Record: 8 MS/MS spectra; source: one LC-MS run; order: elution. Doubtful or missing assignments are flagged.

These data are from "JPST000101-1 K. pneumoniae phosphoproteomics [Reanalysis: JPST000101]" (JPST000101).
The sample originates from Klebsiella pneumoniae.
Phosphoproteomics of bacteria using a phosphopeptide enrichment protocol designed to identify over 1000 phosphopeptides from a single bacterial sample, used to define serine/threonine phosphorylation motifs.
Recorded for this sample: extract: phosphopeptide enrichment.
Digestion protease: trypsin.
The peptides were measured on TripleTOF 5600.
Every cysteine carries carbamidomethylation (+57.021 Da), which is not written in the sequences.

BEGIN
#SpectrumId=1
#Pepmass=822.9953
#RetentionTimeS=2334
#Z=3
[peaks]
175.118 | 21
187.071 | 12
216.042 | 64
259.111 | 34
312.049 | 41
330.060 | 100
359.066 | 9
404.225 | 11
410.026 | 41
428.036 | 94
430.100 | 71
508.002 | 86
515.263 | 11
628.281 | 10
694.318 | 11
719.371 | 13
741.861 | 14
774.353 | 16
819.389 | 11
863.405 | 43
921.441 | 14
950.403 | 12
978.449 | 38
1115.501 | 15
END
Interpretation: ADY(+79.97)ADSFTENGTHGSDSVESAAR
Estimated probability: 0.85
Close rivals: none
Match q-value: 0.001
Organism: Klebsiella pneumoniae
Residues the ladder does not order: A1-D2, A4-E9, N10-T12, S15-D16, S17-E19, S20-A22
What each peak is: 175.118 -> y1, 187.071 -> b2, 216.042 -> Imm-Y(ph), 404.225 -> y4, 430.100 -> b3, 515.263 -> y5-H2O, 628.281 -> y13-H2O(2+), 694.318 -> y14(2+), 719.371 -> y7, 921.441 -> y9, 978.449 -> y10, 1115.501 -> y11

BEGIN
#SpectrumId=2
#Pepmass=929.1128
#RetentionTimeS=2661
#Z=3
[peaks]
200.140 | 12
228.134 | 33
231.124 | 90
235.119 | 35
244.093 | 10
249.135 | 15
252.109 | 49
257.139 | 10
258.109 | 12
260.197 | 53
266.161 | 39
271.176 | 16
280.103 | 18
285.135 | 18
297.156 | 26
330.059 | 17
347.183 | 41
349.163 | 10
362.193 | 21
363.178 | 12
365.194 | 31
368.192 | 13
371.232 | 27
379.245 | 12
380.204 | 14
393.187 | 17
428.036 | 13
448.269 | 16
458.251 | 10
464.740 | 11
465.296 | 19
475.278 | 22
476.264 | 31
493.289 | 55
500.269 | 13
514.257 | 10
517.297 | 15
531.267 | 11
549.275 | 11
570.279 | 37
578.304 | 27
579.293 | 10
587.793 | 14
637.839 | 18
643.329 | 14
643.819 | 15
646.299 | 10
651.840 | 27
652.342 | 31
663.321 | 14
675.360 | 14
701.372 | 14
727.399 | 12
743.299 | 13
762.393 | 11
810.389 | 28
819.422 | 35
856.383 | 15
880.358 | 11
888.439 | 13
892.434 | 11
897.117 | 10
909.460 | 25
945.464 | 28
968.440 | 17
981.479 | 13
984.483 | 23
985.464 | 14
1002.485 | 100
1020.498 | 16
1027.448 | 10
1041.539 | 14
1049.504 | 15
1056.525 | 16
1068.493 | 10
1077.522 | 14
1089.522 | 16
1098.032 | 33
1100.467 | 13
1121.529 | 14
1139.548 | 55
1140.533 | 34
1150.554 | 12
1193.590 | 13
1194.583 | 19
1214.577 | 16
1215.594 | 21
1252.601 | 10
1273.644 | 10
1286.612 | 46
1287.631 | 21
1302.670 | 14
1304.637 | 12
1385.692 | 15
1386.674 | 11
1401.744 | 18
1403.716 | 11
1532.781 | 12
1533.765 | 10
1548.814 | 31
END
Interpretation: KHNLPHNSLNFVFHGGS(+79.97)GSSAQEIK
Estimated probability: 0.99
Close rivals: none
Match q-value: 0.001
Residues the ladder does not order: K1-H2, P5-H6, N7-S8, L9-N10, G15-S17, S20-A21, Q22-E23, I24-K25
What each peak is: 200.140 -> internal NL-CO, 228.134 -> internal NL, 235.119 -> internal PH, 249.135 -> b2-NH3, 252.109 -> internal HN, 257.139 -> internal FH-CO, 258.109 -> internal QE, 260.197 -> y2, 266.161 -> b2, 285.135 -> internal FH, 349.163 -> internal PHN, 362.193 -> b3-H2O, 363.178 -> b3-NH3, 365.194 -> internal HNL, 371.232 -> y3-H2O, 380.204 -> b3, 464.740 -> b8(2+), 465.296 -> a4, 475.278 -> b4-H2O, 476.264 -> b4-NH3, 493.289 -> b4, 500.269 -> y4-NH3, 517.297 -> y4, 549.275 -> internal PHNSL, 570.279 -> y12-H3PO4(2+), 578.304 -> b10(2+), 643.329 -> b11-NH3(2+), 651.840 -> b11(2+), 652.342 -> b11(2+) M+1, 663.321 -> internal PHNSLN, 675.360 -> y6, 701.372 -> b12(2+), 727.399 -> b6, 762.393 -> y7, 819.422 -> y8, 888.439 -> y9-H3PO4, 945.464 -> y10-H3PO4, 1002.485 -> y11-H3PO4, 1049.504 -> y20-H3PO4(2+), 1098.032 -> y21-H3PO4(2+), 1100.467 -> y11, 1139.548 -> y12-H3PO4, 1214.577 -> b23-H3PO4(2+), 1286.612 -> y13-H3PO4, 1302.670 -> b11, 1385.692 -> y14-H3PO4, 1401.744 -> b12, 1548.814 -> b13

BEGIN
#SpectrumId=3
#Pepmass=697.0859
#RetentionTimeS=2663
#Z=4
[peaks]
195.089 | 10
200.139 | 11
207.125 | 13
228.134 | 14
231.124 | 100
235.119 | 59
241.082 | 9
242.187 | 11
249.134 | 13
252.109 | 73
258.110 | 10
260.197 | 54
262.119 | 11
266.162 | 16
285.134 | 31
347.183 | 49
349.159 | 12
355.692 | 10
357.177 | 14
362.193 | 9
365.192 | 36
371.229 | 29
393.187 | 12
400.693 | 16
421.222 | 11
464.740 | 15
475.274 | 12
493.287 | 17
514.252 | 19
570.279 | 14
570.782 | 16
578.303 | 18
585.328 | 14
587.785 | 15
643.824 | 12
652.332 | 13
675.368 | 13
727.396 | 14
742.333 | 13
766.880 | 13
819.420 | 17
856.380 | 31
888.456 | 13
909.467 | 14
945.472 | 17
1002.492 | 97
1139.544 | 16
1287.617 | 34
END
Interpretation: KHNLPHNSLNFVFHGGS(+79.97)GSSAQEIK
Estimated probability: 0.90
Close rivals: KHNLPHNSLNFVFHGGSGS(+79.97)SAQEIK (0.05)
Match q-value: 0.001
Residues the ladder does not order: K1-H2, N3-L4, P5-H6, L9-N10, V12-S17, G18-S19, S20-E23, I24-K25
What each peak is (best match): 242.187 -> y2-H2O, 249.134 -> b2-NH3, 252.109 -> internal HGG, 260.197 -> y2, 266.162 -> b2, 349.159 -> internal PHN, 355.692 -> b6-NH3(2+), 362.193 -> b3-H2O, 365.192 -> internal HNL, 371.229 -> y3-H2O, 421.222 -> b7(2+), 464.740 -> b8(2+), 475.274 -> b4-H2O, 493.287 -> b4, 570.279 -> y12-H3PO4(2+), 570.782 -> y12-H3PO4(2+) M+1, 578.303 -> b10(2+), 675.368 -> y6, 727.396 -> b6, 742.333 -> y14(2+), 766.880 -> y15-H3PO4(2+), 819.420 -> y8, 945.472 -> y10-H3PO4, 1002.492 -> y11-H3PO4, 1139.544 -> y12-H3PO4

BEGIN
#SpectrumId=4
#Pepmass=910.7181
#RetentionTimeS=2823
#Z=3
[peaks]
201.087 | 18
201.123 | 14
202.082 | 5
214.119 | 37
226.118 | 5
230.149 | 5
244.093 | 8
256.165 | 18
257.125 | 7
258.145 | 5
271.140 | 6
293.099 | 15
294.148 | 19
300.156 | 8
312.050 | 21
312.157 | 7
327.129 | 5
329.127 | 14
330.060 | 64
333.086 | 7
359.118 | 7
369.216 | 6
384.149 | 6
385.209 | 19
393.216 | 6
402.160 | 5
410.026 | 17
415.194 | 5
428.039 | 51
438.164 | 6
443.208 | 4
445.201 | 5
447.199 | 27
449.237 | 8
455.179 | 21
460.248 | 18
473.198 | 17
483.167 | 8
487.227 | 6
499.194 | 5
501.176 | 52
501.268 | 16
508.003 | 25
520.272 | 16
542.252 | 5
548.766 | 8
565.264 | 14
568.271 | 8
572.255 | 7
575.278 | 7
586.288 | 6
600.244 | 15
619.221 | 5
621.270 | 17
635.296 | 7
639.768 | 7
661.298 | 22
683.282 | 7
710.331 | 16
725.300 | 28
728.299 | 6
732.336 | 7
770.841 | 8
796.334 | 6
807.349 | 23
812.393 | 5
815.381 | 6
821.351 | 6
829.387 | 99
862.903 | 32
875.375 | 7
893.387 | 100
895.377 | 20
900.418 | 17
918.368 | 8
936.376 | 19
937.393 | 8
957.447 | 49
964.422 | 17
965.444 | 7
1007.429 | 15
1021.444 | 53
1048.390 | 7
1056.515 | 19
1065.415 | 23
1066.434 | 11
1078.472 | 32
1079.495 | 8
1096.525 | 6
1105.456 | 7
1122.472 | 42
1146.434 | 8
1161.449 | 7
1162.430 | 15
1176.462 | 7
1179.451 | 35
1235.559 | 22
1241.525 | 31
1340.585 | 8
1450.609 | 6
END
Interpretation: NVGSFDNSDENVGSGMVGAPACGDVM(+15.99)K
Estimated probability: 0.99
Close rivals: none
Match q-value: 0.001
Residues the ladder does not order: N1-V2, S4-S8, V12-V17, G23-D24, M26-K27
What each peak is: 202.082 -> internal GSG, 214.119 -> b2, 226.118 -> internal GAP, 230.149 -> y2-CH4SO, 271.140 -> b3, 294.148 -> y2, 329.127 -> internal PAC, 333.086 -> internal CGD, 359.118 -> internal DEN, 393.216 -> y3, 447.199 -> y8(2+), 487.227 -> b5-H2O, 501.176 -> internal PACGD, 501.268 -> y5-CH4SO, 565.264 -> y5, 600.244 -> internal PACGDV, 661.298 -> y6-CH4SO, 725.300 -> y6, 732.336 -> y7-CH4SO, 796.334 -> y7, 821.351 -> b8, 829.387 -> y8-CH4SO, 875.375 -> y8-H2O, 893.387 -> y8, 918.368 -> b9-H2O, 936.376 -> b9, 957.447 -> y10-CH4SO, 964.422 -> y9, 1021.444 -> y10, 1048.390 -> b10-NH3, 1056.515 -> y11-CH4SO, 1065.415 -> b10, 1161.449 -> b11-H2O, 1162.430 -> b11-NH3, 1179.451 -> b11

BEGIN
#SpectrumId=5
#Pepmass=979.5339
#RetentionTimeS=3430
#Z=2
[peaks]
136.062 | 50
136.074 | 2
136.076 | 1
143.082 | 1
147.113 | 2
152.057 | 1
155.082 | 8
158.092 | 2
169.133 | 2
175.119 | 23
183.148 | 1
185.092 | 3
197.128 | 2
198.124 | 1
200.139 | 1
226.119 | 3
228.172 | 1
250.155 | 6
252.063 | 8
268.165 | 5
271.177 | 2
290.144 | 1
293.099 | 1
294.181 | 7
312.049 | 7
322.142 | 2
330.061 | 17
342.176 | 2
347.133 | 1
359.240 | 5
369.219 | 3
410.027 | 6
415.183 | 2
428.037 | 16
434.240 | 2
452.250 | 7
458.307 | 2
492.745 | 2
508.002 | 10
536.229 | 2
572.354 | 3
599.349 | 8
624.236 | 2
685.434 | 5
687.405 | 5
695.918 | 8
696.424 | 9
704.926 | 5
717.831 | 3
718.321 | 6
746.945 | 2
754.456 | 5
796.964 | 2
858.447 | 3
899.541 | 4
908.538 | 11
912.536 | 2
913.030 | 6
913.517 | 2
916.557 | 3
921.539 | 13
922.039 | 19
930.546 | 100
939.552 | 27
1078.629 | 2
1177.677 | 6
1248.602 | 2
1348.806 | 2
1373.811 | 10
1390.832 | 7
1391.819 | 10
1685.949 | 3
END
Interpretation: GPLTTPVGGGIRS(+79.97)LNVALR
Estimated probability: 0.70
Close rivals: GPLTT(+79.97)PVGGGIRSLNVALR (0.25)
What each peak is (best match): 155.082 -> b2, 158.092 -> y1-NH3, 175.119 -> y1, 250.155 -> b3-H2O, 268.165 -> b3, 271.177 -> y2-NH3, 359.240 -> y3, 369.219 -> b4, 452.250 -> b5-H2O, 458.307 -> y4, 572.354 -> y5, 685.434 -> y6, 695.918 -> y14-H3PO4(2+), 696.424 -> y14-H3PO4(2+) M+1, 754.456 -> y7-H3PO4, 796.964 -> y16-H3PO4(2+), 930.546 -> precursor-H3PO4(2+), 1390.832 -> y14-H3PO4, 1685.949 -> b18-H3PO4

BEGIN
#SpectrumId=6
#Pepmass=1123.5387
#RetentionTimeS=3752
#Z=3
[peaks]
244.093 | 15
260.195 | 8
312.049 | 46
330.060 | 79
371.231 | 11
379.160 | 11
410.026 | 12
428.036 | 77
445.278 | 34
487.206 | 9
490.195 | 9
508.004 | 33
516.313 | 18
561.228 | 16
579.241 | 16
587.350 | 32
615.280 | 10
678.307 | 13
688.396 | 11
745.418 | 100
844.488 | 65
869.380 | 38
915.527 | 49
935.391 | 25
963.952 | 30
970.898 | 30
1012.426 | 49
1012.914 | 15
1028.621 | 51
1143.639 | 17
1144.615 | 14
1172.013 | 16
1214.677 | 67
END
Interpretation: DAGYTAVIS(+79.97)HRSGETEDATIADLAVGTAAGQIK
Estimated probability: 0.40
Close rivals: DAGYTAVISHRS(+79.97)GETEDATIADLAVGTAAGQIK (0.35); DAGYTAVISHRSGET(+79.97)EDATIADLAVGTAAGQIK (0.25)
Organism: Klebsiella pneumoniae
What each peak is (best match): 244.093 -> b3, 260.195 -> y2, 371.231 -> y3-NH3, 445.278 -> y4, 490.195 -> b5-H2O, 516.313 -> y5, 561.228 -> b6-H2O, 579.241 -> b6, 587.350 -> y6, 678.307 -> b7, 688.396 -> y7, 745.418 -> y8, 844.488 -> y9, 915.527 -> y10, 935.391 -> b17(2+), 970.898 -> b18(2+), 1012.426 -> b19-H2O(2+), 1012.914 -> b19-NH3(2+), 1028.621 -> y11, 1143.639 -> y12, 1214.677 -> y13

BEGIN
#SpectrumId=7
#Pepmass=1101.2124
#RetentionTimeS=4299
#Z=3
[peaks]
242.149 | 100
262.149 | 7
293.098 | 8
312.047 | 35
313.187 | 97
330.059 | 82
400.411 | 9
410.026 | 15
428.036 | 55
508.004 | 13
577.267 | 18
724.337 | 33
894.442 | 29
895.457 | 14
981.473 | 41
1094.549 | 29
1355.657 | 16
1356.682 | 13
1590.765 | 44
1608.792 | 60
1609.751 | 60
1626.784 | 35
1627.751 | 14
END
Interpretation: IQALESQVS(+79.97)QLQAAKPSSGGFLSGLFGGGGSSR
Estimated probability: 0.35
Close rivals: IQALES(+79.97)QVSQLQAAKPSSGGFLSGLFGGGGSSR (0.30); IQALESQVSQLQAAKPSS(+79.97)GGFLSGLFGGGGSSR (0.15); IQALESQVSQLQAAKPS(+79.97)SGGFLSGLFGGGGSSR (0.10)
What each peak is (best match): 242.149 -> b2, 262.149 -> y2, 313.187 -> b3, 577.267 -> y7, 724.337 -> y8, 894.442 -> y10, 981.473 -> y11, 1094.549 -> y12, 1355.657 -> y15, 1608.792 -> y18-H2O, 1609.751 -> y18-NH3, 1626.784 -> y18

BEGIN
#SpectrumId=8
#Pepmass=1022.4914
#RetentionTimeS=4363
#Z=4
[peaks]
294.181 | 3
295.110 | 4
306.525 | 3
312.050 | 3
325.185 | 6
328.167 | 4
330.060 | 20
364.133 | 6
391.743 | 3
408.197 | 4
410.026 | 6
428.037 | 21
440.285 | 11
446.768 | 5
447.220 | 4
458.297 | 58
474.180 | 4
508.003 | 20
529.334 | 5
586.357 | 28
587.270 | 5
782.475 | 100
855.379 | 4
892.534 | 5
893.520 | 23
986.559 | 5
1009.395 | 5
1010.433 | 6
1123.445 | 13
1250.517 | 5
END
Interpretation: YSMPVPM(+15.99)MNIINGGEHADNNVDIQEFMIQPVGAPTLK
Estimated probability: 0.20
Close rivals: YSMPVPMM(+15.99)NIINGGEHADNNVDIQEFMIQPVGAPTLK (0.20); YSMPVPMMNIINGGEHADNNVDIQEFM(+15.99)IQPVGAPTLK (0.15)
What each peak is (best match): 294.181 -> internal PVP, 325.185 -> internal QPV, 328.167 -> internal MPV, 364.133 -> b3-H2O, 391.743 -> y8(2+), 440.285 -> y4-H2O, 446.768 -> y9-H2O(2+), 458.297 -> y4, 529.334 -> y5, 586.357 -> y6, 782.475 -> y8, 892.534 -> y9-H2O